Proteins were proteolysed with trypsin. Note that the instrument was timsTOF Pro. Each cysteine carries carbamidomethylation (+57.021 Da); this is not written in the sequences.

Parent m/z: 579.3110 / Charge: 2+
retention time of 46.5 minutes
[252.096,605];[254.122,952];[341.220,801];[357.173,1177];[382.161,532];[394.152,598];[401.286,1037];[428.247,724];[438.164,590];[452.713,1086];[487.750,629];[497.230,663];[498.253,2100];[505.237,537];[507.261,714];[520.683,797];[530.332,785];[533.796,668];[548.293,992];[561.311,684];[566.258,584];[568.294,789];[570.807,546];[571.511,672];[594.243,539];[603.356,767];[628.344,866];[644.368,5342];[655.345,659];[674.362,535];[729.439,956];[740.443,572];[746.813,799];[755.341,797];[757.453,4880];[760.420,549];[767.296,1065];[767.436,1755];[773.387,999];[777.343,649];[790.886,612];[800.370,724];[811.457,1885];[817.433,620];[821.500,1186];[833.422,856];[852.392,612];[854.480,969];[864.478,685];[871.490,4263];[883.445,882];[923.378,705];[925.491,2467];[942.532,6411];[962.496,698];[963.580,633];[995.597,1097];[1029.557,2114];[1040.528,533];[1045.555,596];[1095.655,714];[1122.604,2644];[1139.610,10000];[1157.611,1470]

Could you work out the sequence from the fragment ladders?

Neutral mass 1156.607 Da (precursor m/z 579.3110, 2+).

y ions in order from the C-terminus, measured from water plus a proton (19.018):
y(n) 401.286: +382.268 = a gap of unknown composition
y(n) 530.332: +129.046 = E
y(n) 644.368: +114.036 = N
y(n) 757.453: +113.085 = L/I
y(n) 871.490: +114.037 = N
y(n) 942.532: +71.042 = A
y(n) 1029.557: +87.025 = S
Difference between MH+ and the last y ion: 128.06 = Q

These singly charged ions give only part of the sequence: QSANLNE<gap 382.268>. I and L are not distinguished.

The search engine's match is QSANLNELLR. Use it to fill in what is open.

382.268 = LLR (calculated 382.269)
Calculated mass 1156.620 Da; observed 1156.607 Da.

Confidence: confident, 99%
Peak identities: y8 at 942.532; y5 at 644.368; y6 at 757.453; y7 at 871.490; y8-NH3 at 925.491; y9 at 1029.557; internal LNE at 357.173; y3 at 401.286; y7-NH3 at 854.480; y4 at 530.332; b5-NH3 at 497.230; p-NH3++ at 570.807